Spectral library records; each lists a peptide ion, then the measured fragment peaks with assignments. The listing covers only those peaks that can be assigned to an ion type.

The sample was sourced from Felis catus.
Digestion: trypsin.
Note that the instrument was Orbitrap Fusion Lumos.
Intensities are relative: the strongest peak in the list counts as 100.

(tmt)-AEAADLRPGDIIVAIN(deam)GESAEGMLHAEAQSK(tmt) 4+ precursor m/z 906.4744
- 104.052[7] [M immonium]
- 110.071[44] [H immonium]
- 209.102[11] [HA internal]
- 230.170[48] [tag ion]
- 270.109[6] [PGD internal]
- 376.275[38] [y1]
- 383.192[7] [PGDI internal]
- 430.249[10] [b2]
- 463.306[35] [y2]
- 478.770[13] [b7^2+]
- 500.274[44] [y7^2+]
- 556.817[8] [y8^2+]
- 591.368[22] [y3]
- 613.321[50] [b10^2+]
- 650.849[8] [y10^2+]
- 662.402[54] [y4]
- 669.859[8] [b11^2+]
- 687.349[100] [b5]
- 726.405[32] [b12^2+]
- 775.938[50] [b13^2+]
- 791.444[71] [y5]
- 811.458[86] [b14^2+]
- 862.480[92] [y6]
- 867.998[45] [b15^2+]
- 887.437[11] [y15^2+]
- 921.140[16] [b25^3+]
- 925.513[80] [b16^2+]
- 939.513[11] [b7-17]
- 944.950[10] [y16^2+]
- 954.022[17] [b17^2+]
- 979.514[32] [y26^3+]
- 987.828[22] [b27^3+]
- 999.539[42] [y7]
- 1018.548[13] [b18^2+]
- 1053.053[10] [b19-18^2+]
- 1062.057[13] [b19^2+]
- 1162.097[23] [b21^2+]
- 1190.609[63] [b22^2+]
- 1199.628[10] [y21^2+]
- 1256.129[37] [b23^2+]
- 1300.679[8] [y10]
- 1312.671[46] [b24^2+]
- 1429.737[9] [y11]
Probability correct: 99%

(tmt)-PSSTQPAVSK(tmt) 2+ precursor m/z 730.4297
- 230.169[100] [tag ion]
- 258.144[7] [AVS internal]
- 376.275[26] [y1]
- 386.260[6] [a2]
- 414.254[18] [b2]
- 463.306[46] [y2]
- 473.289[9] [a3]
- 501.285[18] [b3]
- 562.373[23] [y3]
- 574.337[8] [a4]
- 602.333[34] [b4]
- 633.411[8] [y4]
- 712.380[15] [b5-18]
- 721.422[34] [precursor-18^2+]
- 721.912[21] [precursor-17^2+]
- 841.493[11] [y6-17]
- 858.522[11] [y6]
- 898.480[22] [b7]
- 959.567[21] [y7]
- 997.545[35] [b8]
- 1084.575[15] [b9]
- 1133.626[10] [y9]
Probability correct: 99%

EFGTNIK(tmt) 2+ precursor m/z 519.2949
- 102.055[2] [a1]
- 120.080[10] [F immonium]
- 141.065[5] [GT-18 internal]
- 159.076[5] [GT internal]
- 198.087[1] [TN-18 internal]
- 205.097[1] [FG internal]
- 216.097[3] [TN internal]
- 230.170[15] [tag ion]
- 249.123[33] [a2]
- 255.108[4] [GTN-18 internal]
- 259.107[21] [b2-18]
- 273.119[4] [GTN internal]
- 277.118[4] [b2]
- 306.144[1] [a3]
- 316.128[3] [b3-18]
- 334.139[2] [b3]
- 344.215[2] [y4-17^2+]
- 359.248[2] [y1-17]
- 372.234[4] [y5-18^2+]
- 372.726[2] [y5-17^2+]
- 376.275[100] [y1]
- 386.203[1] [GTNI internal]
- 417.176[6] [b4-18]
- 445.768[1] [y6-18^2+]
- 471.348[2] [y2-18]
- 489.359[42] [y2]
- 531.218[2] [b5-18]
- 586.375[14] [y3-17]
- 603.401[42] [y3]
- 644.303[1] [b6-18]
- 687.422[2] [y4-17]
- 704.448[11] [y4]
- 743.459[5] [y5-18]
- 744.443[4] [y5-17]
- 761.470[41] [y5]
Probability correct: 98%

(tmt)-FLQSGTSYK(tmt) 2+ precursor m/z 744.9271
- 120.080[4] [F immonium]
- 136.075[4] [Y immonium]
- 230.170[100] [tag ion]
- 349.243[18] [a1]
- 376.276[33] [y1]
- 377.238[48] [b1]
- 462.326[6] [a2]
- 490.323[34] [b2]
- 539.338[11] [y2]
- 590.388[11] [a3]
- 618.382[34] [b3]
- 626.371[17] [y3]
- 705.413[16] [b4]
- 727.419[10] [y4]
- 735.922[20] [precursor-18^2+]
- 736.415[16] [precursor-17^2+]
- 762.436[9] [b5]
- 784.442[22] [y5]
- 863.482[14] [b6]
- 871.473[37] [y6]
- 950.513[7] [b7]
- 982.513[9] [y7-17]
- 999.531[25] [y7]
- 1095.573[6] [b8-18]
- 1112.617[34] [y8]
- 1113.585[11] [b8]
Probability correct: 99%